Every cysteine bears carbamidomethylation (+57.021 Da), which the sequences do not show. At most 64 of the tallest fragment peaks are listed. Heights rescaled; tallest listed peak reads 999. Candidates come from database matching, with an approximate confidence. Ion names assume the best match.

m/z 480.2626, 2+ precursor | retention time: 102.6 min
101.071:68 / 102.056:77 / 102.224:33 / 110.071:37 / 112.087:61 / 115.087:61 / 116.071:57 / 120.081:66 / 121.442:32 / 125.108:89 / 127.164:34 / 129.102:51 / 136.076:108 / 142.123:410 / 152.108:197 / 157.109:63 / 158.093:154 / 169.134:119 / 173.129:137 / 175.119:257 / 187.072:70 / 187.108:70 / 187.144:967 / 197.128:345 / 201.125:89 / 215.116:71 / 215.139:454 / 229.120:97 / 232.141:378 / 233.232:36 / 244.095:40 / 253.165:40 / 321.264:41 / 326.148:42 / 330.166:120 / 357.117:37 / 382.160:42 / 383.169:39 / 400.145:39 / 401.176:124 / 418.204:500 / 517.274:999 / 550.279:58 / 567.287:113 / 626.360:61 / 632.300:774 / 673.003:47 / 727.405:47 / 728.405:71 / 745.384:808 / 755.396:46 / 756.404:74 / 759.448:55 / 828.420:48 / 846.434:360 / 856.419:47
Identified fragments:
175.119  y1
232.141  y2
418.204  y4
517.274  y5
632.300  y6
745.384  y7
846.434  y8
215.139  b2
157.109  y1-H2O
158.093  y1-NH3
215.116  y2-NH3
401.176  y4-NH3
828.420  y8-H2O
197.128  b2-H2O
187.144  a2
187.072  internal GE
201.125  internal LD-CO
229.120  internal LD
244.095  internal GEG
330.166  internal TLD
102.056  immonium E
112.087  immonium R-NH3
Possible peptides:
  LTLDVGEGR (0.99)
Modifications: none; Chemical formula: C40H70N12O15; Matched intensity: 73%; Bond coverage: 7 of 8; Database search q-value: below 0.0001; Source protein: Methionine--tRNA ligase (metG, Q7WP45); Location: 612-620; Measured neutral mass: 958.511 Da

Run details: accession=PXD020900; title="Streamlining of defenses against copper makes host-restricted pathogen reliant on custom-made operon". This one is from Bordetella bronchiseptica. Conditions of this sample: material: cells; medium: Stainer-Scholte medium. Proteolysis was carried out with trypsin. The measurements were made on Q Exactive.